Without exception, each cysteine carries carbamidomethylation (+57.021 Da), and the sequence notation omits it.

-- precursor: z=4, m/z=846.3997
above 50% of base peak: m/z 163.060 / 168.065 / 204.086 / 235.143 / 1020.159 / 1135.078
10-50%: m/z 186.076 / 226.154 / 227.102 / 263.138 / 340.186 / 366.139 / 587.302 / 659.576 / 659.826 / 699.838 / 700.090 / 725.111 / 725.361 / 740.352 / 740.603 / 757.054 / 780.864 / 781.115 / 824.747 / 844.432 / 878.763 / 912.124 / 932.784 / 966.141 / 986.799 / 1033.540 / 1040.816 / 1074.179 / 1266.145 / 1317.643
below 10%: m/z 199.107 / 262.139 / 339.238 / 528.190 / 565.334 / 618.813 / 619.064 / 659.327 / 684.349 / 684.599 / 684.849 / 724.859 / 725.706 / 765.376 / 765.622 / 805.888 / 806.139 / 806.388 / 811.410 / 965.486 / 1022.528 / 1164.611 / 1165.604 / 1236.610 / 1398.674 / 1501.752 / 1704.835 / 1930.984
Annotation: y2+ = 262.139; y5+ = 587.302; y14+ = 1501.752; y19++ = 1033.540; b2+ = 263.138; a2+ = 235.143; ox HexNAc-2H2O = 168.065; ox HexNAc-H2O = 186.076; ox HexNAc = 204.086; ox HexHexNAc = 366.139; ox Hex2HexNAc = 528.190; Y2++++ = 684.349; Y3++++ = 724.859; Y4++++ = 765.376; Y5++++ = 805.888; Y1+++ = 844.432; Y2+++ = 912.124; Y3+++ = 966.141; Y4+++ = 1020.159; Y5+++ = 1074.179; Y0++ = 1164.611; Y1++ = 1266.145; internal PE-CO = 199.107; internal PK = 226.154; internal PE = 227.102; internal LPK = 339.238; internal PEL = 340.186; internal PELPK = 565.334; Y2++++ isotope = 684.599; Y2++++ 2nd isotope = 684.849; Y3++++ isotope = 725.111; Y3++++ 2nd isotope = 725.361; Y4++++ isotope = 765.622; Y5++++ isotope = 806.139; Y5++++ 2nd isotope = 806.388
Possible identities:
  VYPELPKPSISSN[Glycan:HexNAc2Hex4]NSKPVEDK (confidence 0.90)
Modified residues: an N-glycan of composition HexNAc2Hex4 on N13
Formula: C143H232N28O65
Theoretical neutral mass: 3381.5709 Da
Precursor mass error: -0.4 ppm
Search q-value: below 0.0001
Measured neutral mass: 3381.570 Da
Residues the ladder does not order: V1-Y2, P3-K7, P8-K16, P17-E19, D20-K21

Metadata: Tissue samples come in paired C and N pieces from nine donors (G2–G10), possibly cancer and adjacent normal tissue. Plasma and RB samples were processed in triplicate with additional pretreatment variants (SMSC, RPR). Digestion protease: trypsin. Fragmentation mode: HCD.